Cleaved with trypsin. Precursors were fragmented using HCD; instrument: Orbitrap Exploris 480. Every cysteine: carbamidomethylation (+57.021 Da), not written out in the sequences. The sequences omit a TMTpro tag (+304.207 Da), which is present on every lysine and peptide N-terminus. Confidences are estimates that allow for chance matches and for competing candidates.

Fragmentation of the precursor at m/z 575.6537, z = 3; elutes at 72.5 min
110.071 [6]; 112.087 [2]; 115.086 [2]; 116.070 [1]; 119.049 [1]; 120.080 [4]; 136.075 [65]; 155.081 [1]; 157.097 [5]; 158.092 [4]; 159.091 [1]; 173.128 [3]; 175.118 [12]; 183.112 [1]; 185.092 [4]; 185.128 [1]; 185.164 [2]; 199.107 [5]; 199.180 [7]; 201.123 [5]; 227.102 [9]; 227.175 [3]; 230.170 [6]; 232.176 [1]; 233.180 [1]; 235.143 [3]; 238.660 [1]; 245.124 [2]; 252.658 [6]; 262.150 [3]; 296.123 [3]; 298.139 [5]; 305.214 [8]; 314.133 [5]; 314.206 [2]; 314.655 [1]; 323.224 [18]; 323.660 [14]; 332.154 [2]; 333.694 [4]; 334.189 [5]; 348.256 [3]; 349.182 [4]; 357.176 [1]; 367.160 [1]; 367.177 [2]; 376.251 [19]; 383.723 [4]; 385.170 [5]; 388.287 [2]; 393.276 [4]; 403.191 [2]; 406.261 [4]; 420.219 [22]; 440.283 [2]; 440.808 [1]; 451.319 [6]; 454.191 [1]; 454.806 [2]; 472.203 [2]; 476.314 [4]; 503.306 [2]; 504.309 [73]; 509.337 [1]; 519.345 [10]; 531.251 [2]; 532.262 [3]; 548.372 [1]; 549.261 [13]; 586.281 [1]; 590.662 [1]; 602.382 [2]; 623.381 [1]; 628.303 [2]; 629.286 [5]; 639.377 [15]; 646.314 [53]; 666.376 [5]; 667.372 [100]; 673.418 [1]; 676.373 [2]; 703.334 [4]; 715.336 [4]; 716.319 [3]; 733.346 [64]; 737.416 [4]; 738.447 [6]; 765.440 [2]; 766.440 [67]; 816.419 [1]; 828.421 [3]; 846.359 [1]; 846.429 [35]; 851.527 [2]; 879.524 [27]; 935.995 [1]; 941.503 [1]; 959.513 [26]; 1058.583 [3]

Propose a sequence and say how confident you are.
1. AQYVLISPEASSR (confidence 99%)

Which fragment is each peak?
667.37 = b3, 504.31 = b2, 766.44 = b4, 136.08 = Y immonium, 733.35 = y7, 646.31 = y6, 846.43 = y8, 879.52 = b5, 959.51 = y9, 420.22 = y4, 376.25 = b1, 639.38 = a3, 323.66 = y6^2, 549.26 = y5, 175.12 = y1, 227.10 = internal PE, 305.21 = whole tag, 199.18 = internal LI-28, 738.45 = a4, 201.12 = internal IS, 199.11 = internal PE-28, 298.14 = internal PEA, 385.17 = internal SPEA, 314.13 = internal SPE, 629.29 = y6-17, 157.10 = internal SP-28, 715.34 = y7-18, 476.31 = a2, 349.18 = y3, 185.09 = internal SP, 158.09 = y1-17, 828.42 = y8-18, 227.18 = internal LI, 262.15 = y2, 1058.58 = y10, 348.26 = a1, 296.12 = internal SPE-18, 173.13 = internal IS-28, 716.32 = y7-17, 367.18 = y7^2, 245.12 = y2-17, 531.25 = y5-18, 403.19 = y4-17, 628.30 = y6-18, 332.15 = y3-17, 112.09 = R-17 immonium, 472.20 = internal PEASS, 314.21 = internal LIS, 851.53 = a5, 314.66 = y6-18^2, 941.50 = y9-18, 183.11 = internal IS-18